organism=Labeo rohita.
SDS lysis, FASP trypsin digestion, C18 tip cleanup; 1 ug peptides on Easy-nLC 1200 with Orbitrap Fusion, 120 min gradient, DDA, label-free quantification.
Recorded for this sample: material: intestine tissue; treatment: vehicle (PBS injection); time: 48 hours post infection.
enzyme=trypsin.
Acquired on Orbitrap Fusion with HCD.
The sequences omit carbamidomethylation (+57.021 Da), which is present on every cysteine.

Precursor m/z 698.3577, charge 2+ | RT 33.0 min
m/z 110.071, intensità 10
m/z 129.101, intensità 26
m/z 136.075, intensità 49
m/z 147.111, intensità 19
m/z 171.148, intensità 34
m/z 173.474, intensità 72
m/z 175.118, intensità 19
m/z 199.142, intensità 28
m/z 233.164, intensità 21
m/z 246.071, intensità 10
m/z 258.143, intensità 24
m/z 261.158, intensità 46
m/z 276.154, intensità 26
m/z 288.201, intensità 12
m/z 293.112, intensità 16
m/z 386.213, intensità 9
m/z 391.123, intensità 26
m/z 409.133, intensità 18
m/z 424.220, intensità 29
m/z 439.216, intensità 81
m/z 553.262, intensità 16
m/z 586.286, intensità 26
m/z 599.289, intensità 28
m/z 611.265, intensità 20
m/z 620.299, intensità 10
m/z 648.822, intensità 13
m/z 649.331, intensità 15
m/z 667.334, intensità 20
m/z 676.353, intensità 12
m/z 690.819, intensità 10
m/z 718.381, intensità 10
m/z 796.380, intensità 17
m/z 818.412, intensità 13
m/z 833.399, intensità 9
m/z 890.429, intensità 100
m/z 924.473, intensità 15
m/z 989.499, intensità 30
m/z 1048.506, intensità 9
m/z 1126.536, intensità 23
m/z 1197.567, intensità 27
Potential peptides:
* VVASDKESYELR: 0.99
Mods: none | Elemental formula: C60H98N16O22 | Theoretical neutral mass: 1394.7042 Da | Explained intensity: 33% | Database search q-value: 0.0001 | Protein match: 60S ribosomal protein L22-like 1 (H4Q32_020083, A0ABQ8LFD9) | Observed mass: 1394.701 Da | Order not shown by the fragments: S4-D5, S8-E10
Peak assignments:
136.075 immonium Y
171.148 a2
175.118 y1
199.142 b2
258.143 int. VAS
288.201 y2
599.289 y10²⁺
648.822 y11²⁺
649.331 y5-H2O
667.334 y5
796.380 y6
924.473 y7
1126.536 y9
1197.567 y10